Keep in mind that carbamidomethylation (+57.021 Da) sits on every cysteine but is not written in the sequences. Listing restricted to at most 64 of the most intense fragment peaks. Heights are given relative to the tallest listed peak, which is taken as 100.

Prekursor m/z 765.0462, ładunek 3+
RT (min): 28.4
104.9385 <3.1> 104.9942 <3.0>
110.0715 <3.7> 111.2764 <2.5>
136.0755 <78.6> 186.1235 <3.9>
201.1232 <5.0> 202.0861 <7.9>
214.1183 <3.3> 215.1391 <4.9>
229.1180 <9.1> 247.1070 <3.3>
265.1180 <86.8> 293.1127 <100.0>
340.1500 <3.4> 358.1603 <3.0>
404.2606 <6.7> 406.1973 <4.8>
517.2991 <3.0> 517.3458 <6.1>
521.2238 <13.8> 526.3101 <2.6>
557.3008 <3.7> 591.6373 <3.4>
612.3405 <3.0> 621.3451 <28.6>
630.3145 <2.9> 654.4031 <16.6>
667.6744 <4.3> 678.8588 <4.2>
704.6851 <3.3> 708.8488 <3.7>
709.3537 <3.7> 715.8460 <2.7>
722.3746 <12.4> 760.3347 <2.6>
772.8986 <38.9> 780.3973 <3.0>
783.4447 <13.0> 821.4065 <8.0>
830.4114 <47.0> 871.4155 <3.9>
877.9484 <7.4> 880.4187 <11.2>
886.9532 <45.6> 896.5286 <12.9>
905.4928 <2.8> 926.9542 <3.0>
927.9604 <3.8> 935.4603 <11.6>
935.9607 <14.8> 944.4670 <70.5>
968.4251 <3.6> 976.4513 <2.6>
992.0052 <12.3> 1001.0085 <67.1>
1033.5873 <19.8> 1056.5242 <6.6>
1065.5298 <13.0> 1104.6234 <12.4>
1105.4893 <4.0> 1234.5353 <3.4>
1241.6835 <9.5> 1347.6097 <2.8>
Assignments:
ion	m/z
Imm-H	110.0715
Imm-Y	136.0755
int ID-CO	201.1232
int IT	215.1391
int ID	229.1180
a2	265.1180
b2	293.1127
int EID-H2O	340.1500
int EID	358.1603
y3	404.2606
b3	406.1973
y8^2	517.2991
y4	517.3458
b4	521.2238
y10-H2O^2	612.3405
y10^2	621.3451
y5	654.4031
y17^3	667.6744
y11^2	678.8588
y12^2	722.3746
y13^2	772.8986
y6	783.4447
y14-H2O^2	821.4065
y14^2	830.4114
y15-H2O^2	877.9484
y15^2	886.9532
y7	896.5286
y16-H2O^2	935.4603
y16-NH3^2	935.9607
y16^2	944.4670
y17-H2O^2	992.0052
y17^2	1001.0085
y8	1033.5873
y18-H2O^2	1056.5242
y18^2	1065.5298
y9	1104.6234
y10	1241.6835
Ranking:
1) YEIDLDTSDHAHLEHITRK, 99%
Mods: none
Molecular formula: C99H153N29O34
Calculated monoisotopic mass: 2292.1135 Da
Bonds covered: 16 of 18
Order taken from the database: T17-K19

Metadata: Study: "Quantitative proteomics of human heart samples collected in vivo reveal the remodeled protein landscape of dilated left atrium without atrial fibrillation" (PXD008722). Sample species: Homo sapiens. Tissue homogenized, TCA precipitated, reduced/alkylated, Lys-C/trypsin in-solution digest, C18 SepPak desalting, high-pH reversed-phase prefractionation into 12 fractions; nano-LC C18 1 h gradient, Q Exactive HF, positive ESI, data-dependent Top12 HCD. Sample details: material: right atrium biopsy; clinical group: mitral valve regurgitation; fraction: 7. Cleavage enzyme: trypsin. The fragments were produced by HCD.